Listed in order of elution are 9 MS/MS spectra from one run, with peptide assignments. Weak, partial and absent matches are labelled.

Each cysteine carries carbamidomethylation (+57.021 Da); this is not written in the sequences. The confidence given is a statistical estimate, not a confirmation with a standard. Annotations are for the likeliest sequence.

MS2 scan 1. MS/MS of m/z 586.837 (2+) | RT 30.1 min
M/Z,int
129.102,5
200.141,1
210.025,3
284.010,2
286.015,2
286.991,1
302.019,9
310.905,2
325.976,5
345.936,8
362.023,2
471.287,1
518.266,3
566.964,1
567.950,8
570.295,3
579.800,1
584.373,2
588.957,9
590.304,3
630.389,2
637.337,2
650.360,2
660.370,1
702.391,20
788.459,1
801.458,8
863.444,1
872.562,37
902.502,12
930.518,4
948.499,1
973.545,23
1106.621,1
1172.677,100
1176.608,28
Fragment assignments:
y6: 518.266
y8 +LA: 702.391
y9 +V: 801.458
y10 +T: 902.502
y11 +A: 973.545
b2 +AK: 200.141
b5 +ATV: 471.287
b6 +L: 584.373
p: 1172.677
Possible sequences:
#1 AKATVLATGGAGR [99%]
Monoisotopic mass: 1171.6673 Da
Precursor neutral mass: 1171.659 Da
Residues the ladder does not order: A1-K2, T8-R13

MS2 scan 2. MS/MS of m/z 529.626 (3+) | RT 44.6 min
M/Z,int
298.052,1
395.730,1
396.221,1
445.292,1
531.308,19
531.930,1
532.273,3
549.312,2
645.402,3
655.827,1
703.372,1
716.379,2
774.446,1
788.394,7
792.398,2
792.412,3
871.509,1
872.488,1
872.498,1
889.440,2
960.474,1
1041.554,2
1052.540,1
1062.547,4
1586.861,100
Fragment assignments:
y4: 445.292
y6 +SI: 645.402
y7 +E: 774.446
y8 +P: 871.509
b7: 716.379
Possible sequences:
#1 GLKAMQSPESIAAKR [90%]
Monoisotopic mass: 1585.8610 Da
From protein: Small ribosomal subunit protein uS5 (rpsE, Q3K605)
Location: 144-158
Precursor neutral mass: 1585.856 Da
Residues the ladder does not order: G1-S7, S10-I11, A12-R15

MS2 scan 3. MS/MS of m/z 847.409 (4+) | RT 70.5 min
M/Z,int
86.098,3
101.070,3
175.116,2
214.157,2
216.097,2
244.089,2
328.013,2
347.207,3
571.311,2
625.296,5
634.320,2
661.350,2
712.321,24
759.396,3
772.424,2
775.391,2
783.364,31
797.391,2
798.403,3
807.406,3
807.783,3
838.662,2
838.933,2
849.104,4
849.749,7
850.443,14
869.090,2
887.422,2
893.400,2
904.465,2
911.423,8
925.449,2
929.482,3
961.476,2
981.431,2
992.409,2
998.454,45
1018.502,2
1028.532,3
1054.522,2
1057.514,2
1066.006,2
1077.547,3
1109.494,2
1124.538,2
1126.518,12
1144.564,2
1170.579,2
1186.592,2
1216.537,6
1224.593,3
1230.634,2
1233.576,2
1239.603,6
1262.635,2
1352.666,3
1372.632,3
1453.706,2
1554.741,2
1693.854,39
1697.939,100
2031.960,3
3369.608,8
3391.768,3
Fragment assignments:
y1 +R: 175.116
y3 +TA: 347.207
y5 +YD: 625.296
y6 +S: 712.321
y7 +A: 783.364
y8 +Q: 911.423
y9 +S: 998.454
y10 +Q: 1126.518
y11 +L: 1239.603
y13 +DV: 1453.706
y14 +T: 1554.741
y20 2+: 1077.547
y8-H2O: 893.400
y9-NH3: 981.431
y10-NH3: 1109.494
b10-NH3: 1216.537
b12-NH3: 1372.632
b18-NH3: 2031.960
b19-NH3 2+: 1066.006
b21-NH3 2+: 1186.592
a1: 101.070
a2: 214.157
int QS: 216.097
imm. L/I: 86.098
Possible sequences:
#1 QLDQSNERFDVGLSDKTDVLQSQASYDTAR [90%]
Monoisotopic mass: 3385.6022 Da
Precursor neutral mass: 3385.607 Da
Residues the ladder does not order: Q1-D10, V11-K16, D18-V19, Y26-D27, T28-A29

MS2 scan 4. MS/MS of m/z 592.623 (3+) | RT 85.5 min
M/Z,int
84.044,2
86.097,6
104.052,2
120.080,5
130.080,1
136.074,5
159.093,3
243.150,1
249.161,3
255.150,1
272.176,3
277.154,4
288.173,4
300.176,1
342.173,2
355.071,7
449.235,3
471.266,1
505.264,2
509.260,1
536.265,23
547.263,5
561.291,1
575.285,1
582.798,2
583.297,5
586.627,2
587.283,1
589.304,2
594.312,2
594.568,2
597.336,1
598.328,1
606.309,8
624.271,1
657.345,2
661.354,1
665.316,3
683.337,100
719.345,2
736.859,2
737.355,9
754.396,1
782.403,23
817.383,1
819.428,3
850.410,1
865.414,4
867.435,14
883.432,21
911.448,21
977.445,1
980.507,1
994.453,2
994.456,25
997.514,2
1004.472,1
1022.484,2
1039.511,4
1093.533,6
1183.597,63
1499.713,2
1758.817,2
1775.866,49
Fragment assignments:
y4: 449.235
y5 +S: 536.265
y6 +F: 683.337
y6 2+: 342.173
y7 +V: 782.403
y8 +E: 911.448
y9 +Q: 1039.511
y13: 1499.713
b2 +LY: 277.154
b4 +LD: 505.264
b5 +T: 606.309
b6 +M: 737.355
b7 +Q: 865.414
b8 +E: 994.456
b9 +V: 1093.533
y3-H2O 2+: 159.093
y6-H2O: 665.316
y9-NH3: 1022.484
b6-H2O: 719.345
b8-NH3: 977.445
a2: 249.161
p-H2O 3+: 586.627
p: 1775.866
imm. E-H2O: 84.044
imm. L/I: 86.097
imm. M: 104.052
imm. F: 120.080
imm. Y: 136.074
Possible sequences:
#1 LYLDTMQEVFSNTSK [99%]
Monoisotopic mass: 1774.8448 Da
Precursor neutral mass: 1774.847 Da
Residues the ladder does not order: L1-Y2, L3-D4, N12-K15

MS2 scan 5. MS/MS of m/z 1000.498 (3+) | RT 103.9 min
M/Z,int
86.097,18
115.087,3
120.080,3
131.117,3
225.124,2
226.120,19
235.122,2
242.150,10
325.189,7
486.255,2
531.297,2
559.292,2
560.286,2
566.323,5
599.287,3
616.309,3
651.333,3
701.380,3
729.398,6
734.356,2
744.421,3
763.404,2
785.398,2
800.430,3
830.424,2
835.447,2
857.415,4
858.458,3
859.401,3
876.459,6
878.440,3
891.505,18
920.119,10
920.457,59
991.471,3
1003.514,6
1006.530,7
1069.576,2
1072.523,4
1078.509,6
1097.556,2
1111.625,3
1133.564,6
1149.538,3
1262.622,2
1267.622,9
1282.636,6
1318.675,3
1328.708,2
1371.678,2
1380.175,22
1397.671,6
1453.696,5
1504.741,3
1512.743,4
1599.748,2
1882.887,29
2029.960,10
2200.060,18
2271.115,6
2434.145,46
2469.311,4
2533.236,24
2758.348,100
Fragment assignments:
y7: 891.505
y8 +D: 1006.530
y10 +FE: 1282.636
y11 +D: 1397.671
y13 +SD: 1599.748
y16 +PVS: 1882.887
y17 +F: 2029.960
y19 +GL: 2200.060
y20 +A: 2271.115
y21 +Y: 2434.145
y22 +V: 2533.236
y24 +PQ: 2758.348
y24 3+: 920.119
b2 +IQ: 242.150
b5 +PQV: 566.323
b6 +Y: 729.398
b7 +A: 800.430
y9-H2O 2+: 559.292
b2-NH3: 225.124
int QP: 226.120
int PQV: 325.189
int PQVYAG: 616.309
imm. L/I: 86.097
imm. F: 120.080
Possible sequences:
#1 IQPQVYAGLFPVSSDDFEDFREALQK [90%]
Monoisotopic mass: 2998.4713 Da
From protein: Elongation factor 4 (lepA, Q3KHM1)
Location: 294-319
Precursor neutral mass: 2998.472 Da
Residues the ladder does not order: I1-Q2, P3-Q4, G8-L9, P11-S13, S14-D15, F17-E18, F20-K26

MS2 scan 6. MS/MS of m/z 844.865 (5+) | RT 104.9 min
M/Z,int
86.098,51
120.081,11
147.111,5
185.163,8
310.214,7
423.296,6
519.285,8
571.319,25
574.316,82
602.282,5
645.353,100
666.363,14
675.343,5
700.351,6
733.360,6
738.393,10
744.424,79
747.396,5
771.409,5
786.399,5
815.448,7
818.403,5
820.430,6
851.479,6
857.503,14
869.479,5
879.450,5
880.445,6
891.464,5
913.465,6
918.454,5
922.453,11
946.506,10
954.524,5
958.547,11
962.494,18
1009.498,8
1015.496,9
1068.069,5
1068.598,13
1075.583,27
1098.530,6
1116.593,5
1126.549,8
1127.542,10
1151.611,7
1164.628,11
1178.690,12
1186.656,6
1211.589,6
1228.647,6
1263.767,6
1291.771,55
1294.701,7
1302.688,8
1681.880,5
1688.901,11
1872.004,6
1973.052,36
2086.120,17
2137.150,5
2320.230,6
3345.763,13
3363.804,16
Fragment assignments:
y1 +K: 147.111
y5: 574.316
y6 +A: 645.353
y7 +V: 744.424
y8 +L: 857.503
y9 +T: 958.547
y11 +DL: 1186.656
y17: 1872.004
y18 +T: 1973.052
y19 +I: 2086.120
y22 2+ +GGQ: 1164.628
y23 2+ +Q: 1228.647
b3 +LPV: 310.214
b4 +I: 423.296
b11: 1178.690
b12 +L: 1291.771
b20 2+: 1068.069
b31: 3363.804
b31-H2O: 3345.763
a12: 1263.767
imm. L/I: 86.098
imm. F: 120.081
Possible sequences:
#1 LPVIVTNDGRLLPQTFQGGQITTNDLNKDLTLVAGQIEK [90%]
Monoisotopic mass: 4219.2852 Da
From protein: OprD family porin (U0037_29440, A0ACD4XSQ5)
Location: 152-190
Precursor neutral mass: 4219.289 Da
Residues the ladder does not order: L1-V3, V5-L11, P13-F16, G18-Q20, T23-K28, D29-L30, G35-E38

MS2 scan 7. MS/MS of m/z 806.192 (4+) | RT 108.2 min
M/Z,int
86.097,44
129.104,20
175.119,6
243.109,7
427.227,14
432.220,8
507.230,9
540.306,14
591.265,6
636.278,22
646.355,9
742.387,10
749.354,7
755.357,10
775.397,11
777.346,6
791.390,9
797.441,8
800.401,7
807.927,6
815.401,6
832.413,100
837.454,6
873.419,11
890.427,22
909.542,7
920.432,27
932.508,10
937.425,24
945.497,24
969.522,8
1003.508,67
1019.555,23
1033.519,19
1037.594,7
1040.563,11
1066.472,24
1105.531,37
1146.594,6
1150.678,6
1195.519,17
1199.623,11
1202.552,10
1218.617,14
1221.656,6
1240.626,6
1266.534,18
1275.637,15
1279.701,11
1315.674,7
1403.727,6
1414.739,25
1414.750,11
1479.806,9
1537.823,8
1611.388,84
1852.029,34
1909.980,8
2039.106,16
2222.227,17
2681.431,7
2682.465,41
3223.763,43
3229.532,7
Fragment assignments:
y8: 791.390
y9 +E: 920.432
y10 +L: 1033.519
y11 +L: 1146.594
y12 +E: 1275.637
y13 +K: 1403.727
y26: 2682.465
y27 3+ +I: 932.508
b4: 427.227
b5 +I: 540.306
y1-H2O: 129.104
imm. L/I: 86.097
Possible sequences:
#1 LANQIAAGEVVERPASVIKELLENSIDSGAK [45%]
#2 LANQIAAGEVVERPASVIKELLENSLDSGAK [45%]
Precursor neutral mass: 3220.739 Da
Probably mixed in: QKPITDLLQLAEEMGIENM[+15.9949]AR/3 at m/z 806.08, with y1 175.119, y4 507.230, y5 636.278, y6 749.354, b8 909.542, y8 937.425, b9 1037.594, b10 1150.678, y11 1266.534, b13 1479.806, b17 1909.980

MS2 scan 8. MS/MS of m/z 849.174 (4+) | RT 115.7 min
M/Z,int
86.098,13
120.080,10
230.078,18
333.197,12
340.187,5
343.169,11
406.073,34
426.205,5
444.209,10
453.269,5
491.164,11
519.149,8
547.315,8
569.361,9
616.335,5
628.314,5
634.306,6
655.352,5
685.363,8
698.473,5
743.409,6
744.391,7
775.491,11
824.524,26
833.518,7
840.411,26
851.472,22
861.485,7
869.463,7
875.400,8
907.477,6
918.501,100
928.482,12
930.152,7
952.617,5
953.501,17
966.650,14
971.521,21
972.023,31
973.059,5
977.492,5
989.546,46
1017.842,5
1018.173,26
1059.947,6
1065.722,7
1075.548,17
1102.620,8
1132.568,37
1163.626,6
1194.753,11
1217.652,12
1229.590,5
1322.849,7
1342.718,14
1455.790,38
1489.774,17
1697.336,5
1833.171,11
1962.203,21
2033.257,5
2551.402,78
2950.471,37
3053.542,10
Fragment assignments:
y8: 824.524
y9 +K: 952.617
y10 +I: 1065.722
y11 +E: 1194.753
y20 2+: 1163.626
y25: 2950.471
y26 3+ +T: 1017.842
b2 +ND: 230.078
b4 +LT: 444.209
b4-H2O: 426.205
p 2+: 1697.336
imm. L/I: 86.098
imm. F: 120.080
Possible sequences:
#1 NDLTYAENFLHMMFNTPCEIKPISPVLAK [90%]
Monoisotopic mass: 3392.6607 Da
Precursor neutral mass: 3392.667 Da
Residues the ladder does not order: N1-D2, Y5-F9, L10-C18, P22-K29

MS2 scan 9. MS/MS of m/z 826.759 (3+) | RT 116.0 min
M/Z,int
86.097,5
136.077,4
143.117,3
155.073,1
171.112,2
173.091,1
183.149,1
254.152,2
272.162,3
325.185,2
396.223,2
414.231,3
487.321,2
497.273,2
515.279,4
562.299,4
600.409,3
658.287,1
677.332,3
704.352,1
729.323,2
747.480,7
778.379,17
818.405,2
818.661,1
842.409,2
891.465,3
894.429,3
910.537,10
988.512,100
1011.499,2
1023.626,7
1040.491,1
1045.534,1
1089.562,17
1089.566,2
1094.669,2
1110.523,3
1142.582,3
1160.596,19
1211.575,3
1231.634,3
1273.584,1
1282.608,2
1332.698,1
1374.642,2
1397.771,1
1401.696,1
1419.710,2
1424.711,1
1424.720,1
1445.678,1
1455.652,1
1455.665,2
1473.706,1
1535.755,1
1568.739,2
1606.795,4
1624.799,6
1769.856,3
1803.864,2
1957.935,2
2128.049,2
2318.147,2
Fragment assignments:
y5: 487.321
y6 +I: 600.409
y7 +F: 747.480
y8 +Y: 910.537
y9 +L: 1023.626
y10 +A: 1094.669
y13 +SDT: 1397.771
b15: 1455.652
b16 +L: 1568.739
imm. L/I: 86.097
imm. Y: 136.077
Possible sequences:
#1 NTFAGEGYAGLSDTALYFIGGIIK [90%]
Monoisotopic mass: 2477.2478 Da
Precursor neutral mass: 2477.255 Da
Residues the ladder does not order: N1-L11, S12-T14, G20-K24
Probably mixed in: GLTAATGMDALTHAIEAYVSTAATPITDACAIK/4 at m/z 827.16, with b2 171.112, b3 272.162, y6 677.332, y7 778.379, y8 891.465, y9 988.512, y10 1089.562, y11 1160.596, y12 1231.634, y14 1419.710, b15 1424.720, b17 1624.799, b24 2318.147

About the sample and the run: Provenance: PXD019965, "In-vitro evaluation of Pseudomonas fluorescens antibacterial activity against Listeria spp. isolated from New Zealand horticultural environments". The biological material was derived from Pseudomonas fluorescens. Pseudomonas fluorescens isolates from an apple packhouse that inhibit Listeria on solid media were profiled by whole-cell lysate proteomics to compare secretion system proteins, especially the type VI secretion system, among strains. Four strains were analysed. Experimental condition: material: cells; medium: BHI broth; time: 24 h growth; extract: whole-cell lysate, tryptic digest. Cleaved with trypsin. Acquired on TripleTOF 6600.